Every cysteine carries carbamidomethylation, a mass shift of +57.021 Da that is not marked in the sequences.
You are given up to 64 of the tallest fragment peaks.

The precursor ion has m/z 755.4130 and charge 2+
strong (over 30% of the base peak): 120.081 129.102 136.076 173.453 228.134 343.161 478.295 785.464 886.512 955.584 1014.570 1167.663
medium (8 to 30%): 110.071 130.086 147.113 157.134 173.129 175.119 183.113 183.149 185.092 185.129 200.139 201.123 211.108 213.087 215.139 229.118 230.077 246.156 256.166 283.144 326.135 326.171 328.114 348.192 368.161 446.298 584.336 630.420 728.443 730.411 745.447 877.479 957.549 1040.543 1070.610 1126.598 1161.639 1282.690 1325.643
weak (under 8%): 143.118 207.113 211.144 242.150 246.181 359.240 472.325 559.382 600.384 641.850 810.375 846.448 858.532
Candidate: INDPDPLDAISLVK
P(correct): 0.99
Alternatives: none
Formula: C67H112N16O23 | Monoisotopic mass: 1508.8086 Da | Intensity explained: 44% | Protein: Pyridoxine 5'-phosphate synthase (pdxJ, A0AA86DZK6) | Precursor neutral mass: 1508.811 Da | Order not fixed by the main ion series: I1-N2, S11-L12
Labelled peaks:
147.113,y1
246.181,y2
446.298,y4
559.382,y5
630.420,y6
745.447,y7
858.532,y8
955.584,y9
478.295,y9²⁺
1070.610,y10
1167.663,y11
584.336,y11²⁺
1282.690,y12
641.850,y12²⁺
228.134,b2
343.161,b3
129.102,y1-H2O
130.086,y1-NH3
211.108,b2-NH3
326.135,b3-NH3
200.139,a2
326.171,internal-DPL
328.114,internal-DPD

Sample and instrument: Species in the dataset: Sulfurospirillum multivorans and Sulfurospirillum cavolei NBRC 109482. The sample: material: cells; extract: crude extract, short SDS gel cleanup. Proteolysis: trypsin. Mass spectrometer: Orbitrap Fusion. Fragmentation method: HCD.